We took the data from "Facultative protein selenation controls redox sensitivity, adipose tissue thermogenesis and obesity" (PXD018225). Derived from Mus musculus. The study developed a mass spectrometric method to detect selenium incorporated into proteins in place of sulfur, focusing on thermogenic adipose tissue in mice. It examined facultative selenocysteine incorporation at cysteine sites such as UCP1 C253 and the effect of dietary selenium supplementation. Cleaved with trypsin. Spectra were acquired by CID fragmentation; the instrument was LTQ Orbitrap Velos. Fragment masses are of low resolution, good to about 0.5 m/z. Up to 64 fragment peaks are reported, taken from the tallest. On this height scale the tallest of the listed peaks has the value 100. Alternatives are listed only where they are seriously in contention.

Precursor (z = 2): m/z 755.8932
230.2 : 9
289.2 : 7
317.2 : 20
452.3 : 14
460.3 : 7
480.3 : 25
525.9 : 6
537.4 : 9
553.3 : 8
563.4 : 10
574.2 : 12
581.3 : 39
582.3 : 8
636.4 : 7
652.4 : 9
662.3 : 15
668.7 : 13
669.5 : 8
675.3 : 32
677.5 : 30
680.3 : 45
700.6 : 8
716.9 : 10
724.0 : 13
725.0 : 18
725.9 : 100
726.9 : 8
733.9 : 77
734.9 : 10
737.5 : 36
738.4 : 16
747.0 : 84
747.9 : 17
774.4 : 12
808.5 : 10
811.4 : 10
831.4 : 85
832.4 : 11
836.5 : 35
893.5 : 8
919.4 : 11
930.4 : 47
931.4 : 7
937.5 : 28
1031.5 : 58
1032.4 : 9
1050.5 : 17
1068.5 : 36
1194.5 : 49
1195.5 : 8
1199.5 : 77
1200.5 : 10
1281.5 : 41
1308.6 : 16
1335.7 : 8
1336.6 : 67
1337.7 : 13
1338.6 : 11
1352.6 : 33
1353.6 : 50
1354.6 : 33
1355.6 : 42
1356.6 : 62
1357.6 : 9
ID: [TMT6plex]-SYTVGVTMMHR, probability 0.99
Formula: C62[13C]4H108N17[15N]O18S2
Monoisotopic mass: 1509.7635 Da
Backbone bonds with an ion: 10 of 10
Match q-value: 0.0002
From protein: Serpin H1 (Serpinh1, P19324)
Protein positions: 228-238
Taxon: Mus musculus
Observed mass: 1509.772 Da
Order taken from the database: none
Explained peaks: 574.2 y4+ | 675.3 y5+ | 774.4 y6+ | 831.4 y7+ | 930.4 y8+ | 1031.5 y9+ | 1194.5 y10+ | 317.2 b1+ | 480.3 b2+ | 581.3 b3+ | 680.3 b4+ | 737.5 b5+ | 836.5 b6+ | 937.5 b7+ | 1068.5 b8+ | 1199.5 b9+ | 1336.6 b10+ | 563.4 b3-H2O+ | 662.3 b4-H2O+ | 919.4 b7-H2O+ | 1050.5 b8-H2O+ | 289.2 a1+ | 452.3 a2+ | 553.3 a3+ | 652.4 a4+ | 808.5 a6+ | 747.0 precursor-H2O++ | 582.3 b3+ isotope | 738.4 b5+ isotope | 832.4 y7+ isotope | 931.4 y8+ isotope | 1032.4 y9+ isotope | 1195.5 y10+ isotope | 1200.5 b9+ isotope | 1337.7 b10+ isotope